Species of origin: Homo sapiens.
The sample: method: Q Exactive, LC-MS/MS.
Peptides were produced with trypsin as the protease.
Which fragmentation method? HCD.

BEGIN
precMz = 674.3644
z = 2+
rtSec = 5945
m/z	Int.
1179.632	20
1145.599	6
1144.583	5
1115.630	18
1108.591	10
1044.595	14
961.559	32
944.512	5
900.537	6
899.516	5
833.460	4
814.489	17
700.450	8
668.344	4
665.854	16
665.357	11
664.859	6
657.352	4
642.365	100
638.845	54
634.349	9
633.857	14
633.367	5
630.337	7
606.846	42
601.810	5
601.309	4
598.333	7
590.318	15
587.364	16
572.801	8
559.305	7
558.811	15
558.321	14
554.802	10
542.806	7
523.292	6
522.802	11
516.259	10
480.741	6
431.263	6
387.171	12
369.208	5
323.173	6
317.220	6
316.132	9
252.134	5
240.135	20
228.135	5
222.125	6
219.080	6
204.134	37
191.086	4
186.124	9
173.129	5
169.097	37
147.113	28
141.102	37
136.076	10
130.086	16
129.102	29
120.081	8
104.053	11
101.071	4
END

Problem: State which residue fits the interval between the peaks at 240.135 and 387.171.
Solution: The observed gap, 147.036, agrees with the residue mass of methionine (M) with oxidation, 147.035.

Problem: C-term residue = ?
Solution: K (lysine).

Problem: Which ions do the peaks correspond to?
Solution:
  104.053 imm(M)
  120.081 imm(F)
  129.102 y1-H2O
  130.086 y1-NH3
  141.102 a2
  147.113 y1
  169.097 b2
  186.124 y2-H2O
  191.086 internal-AM(ox)-CO
  204.134 y2
  219.080 internal-AM(ox)
  222.125 b3-H2O
  228.135 internal-NI
  240.135 b3
  316.132 internal-PAM(ox)
  317.220 y3
  323.173 b4-CH4SO
  387.171 b4
  431.263 y4
  516.259 b9^2+
  522.802 y9-CH4SO^2+
  554.802 y9^2+
  558.321 y10-CH4SO^2+
  572.801 b10^2+
  587.364 y5
  590.318 y10^2+
  601.309 b11^2+
  601.810 b11^2+ M+1
  606.846 y11-CH4SO^2+
  630.337 y11-NH3^2+
  638.845 y11^2+
  642.365 parent-CH4SO^2+
  665.357 parent-H2O^2+
  665.854 parent-NH3^2+
  700.450 y6
  814.489 y7
  961.559 y8
  1044.595 y9-CH4SO
  1108.591 y9
  1115.630 y10-CH4SO
  1179.632 y10

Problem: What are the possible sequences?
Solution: APAM(ox)FNIRNIGK 0.99

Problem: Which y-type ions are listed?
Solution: y1, y2, y3, y4, y5, y6, y7, y8, y9, y10 and y11.